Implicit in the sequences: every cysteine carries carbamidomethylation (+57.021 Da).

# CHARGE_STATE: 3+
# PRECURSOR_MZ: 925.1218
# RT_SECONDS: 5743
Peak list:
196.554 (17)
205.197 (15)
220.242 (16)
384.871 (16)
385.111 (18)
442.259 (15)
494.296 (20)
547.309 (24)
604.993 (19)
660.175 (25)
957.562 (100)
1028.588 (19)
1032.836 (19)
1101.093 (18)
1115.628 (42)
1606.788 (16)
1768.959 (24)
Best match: GAGETTGVVHFEQESESAPVTLTGEIK
Confidence in the match: possible
Not ruled out: -
Measured neutral mass: 2772.344 Da
Ion assignments:
547.309 y5
957.562 y9
1028.588 y10
1115.628 y11

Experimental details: Species: Sparus aurata. Recorded for this sample: material: liver; trial: net handling; time: 45 days. Proteolysis: trypsin. Source instrument: Q Exactive.